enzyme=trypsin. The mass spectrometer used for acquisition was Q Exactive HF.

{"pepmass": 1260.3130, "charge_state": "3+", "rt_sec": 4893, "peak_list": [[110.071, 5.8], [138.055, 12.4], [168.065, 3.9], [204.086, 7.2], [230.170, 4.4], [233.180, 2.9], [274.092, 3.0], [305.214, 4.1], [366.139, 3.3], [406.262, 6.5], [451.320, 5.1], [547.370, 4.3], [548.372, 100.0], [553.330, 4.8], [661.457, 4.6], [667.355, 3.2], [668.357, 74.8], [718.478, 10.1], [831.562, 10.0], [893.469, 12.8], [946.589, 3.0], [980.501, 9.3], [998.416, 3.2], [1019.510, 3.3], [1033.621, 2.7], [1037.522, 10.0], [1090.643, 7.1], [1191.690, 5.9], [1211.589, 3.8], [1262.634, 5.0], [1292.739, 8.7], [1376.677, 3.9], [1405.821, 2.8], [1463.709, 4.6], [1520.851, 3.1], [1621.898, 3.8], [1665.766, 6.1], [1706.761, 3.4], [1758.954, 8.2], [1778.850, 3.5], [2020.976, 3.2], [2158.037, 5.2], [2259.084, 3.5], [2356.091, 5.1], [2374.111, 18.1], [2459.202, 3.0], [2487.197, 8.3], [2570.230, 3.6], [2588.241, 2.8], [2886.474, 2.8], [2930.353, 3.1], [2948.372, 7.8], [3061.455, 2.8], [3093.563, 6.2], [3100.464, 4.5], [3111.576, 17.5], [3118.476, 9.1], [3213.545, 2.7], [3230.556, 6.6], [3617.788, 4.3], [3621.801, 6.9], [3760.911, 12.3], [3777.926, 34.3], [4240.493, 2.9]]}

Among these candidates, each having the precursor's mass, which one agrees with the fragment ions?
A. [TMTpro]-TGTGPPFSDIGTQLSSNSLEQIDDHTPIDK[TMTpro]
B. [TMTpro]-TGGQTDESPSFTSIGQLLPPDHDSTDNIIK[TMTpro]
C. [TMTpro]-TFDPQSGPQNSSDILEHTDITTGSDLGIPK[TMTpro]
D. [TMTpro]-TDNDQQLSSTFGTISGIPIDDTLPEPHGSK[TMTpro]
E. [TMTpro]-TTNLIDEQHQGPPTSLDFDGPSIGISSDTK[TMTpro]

Option C: [TMTpro]-TFDPQSGPQNSSDILEHTDITTGSDLGIPK[TMTpro]. The b and y ion matches total 4 for A, 3 for B, 36 for C, 2 for D and 2 for E.

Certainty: 0.99
Fragment assignments: [(110.071, "immonium H"), (305.214, "intact tag"), (406.262, "b1"), (451.320, "y1"), (548.372, "y2"), (553.330, "b2"), (661.457, "y3"), (668.357, "b3"), (718.478, "y4"), (831.562, "y5"), (893.469, "b5"), (946.589, "y6"), (980.501, "b6"), (1019.510, "b7-H2O"), (1033.621, "y7"), (1037.522, "b7"), (1090.643, "y8"), (1191.690, "y9"), (1262.634, "b9"), (1292.739, "y10"), (1376.677, "b10"), (1405.821, "y11"), (1463.709, "b11"), (1520.851, "y12"), (1621.898, "y13"), (1665.766, "b13"), (1758.954, "y14"), (1778.850, "b14"), (2020.976, "b16"), (2158.037, "b17"), (2259.084, "b18"), (2356.091, "b19-H2O"), (2374.111, "b19"), (2459.202, "a20"), (2487.197, "b20"), (2570.230, "b21-H2O"), (2588.241, "b21"), (2886.474, "y25"), (2930.353, "b25-H2O"), (2948.372, "b25"), (3061.455, "b26"), (3093.563, "y27-H2O"), (3100.464, "b27-H2O"), (3111.576, "y27"), (3118.476, "b27"), (3213.545, "b28-H2O")]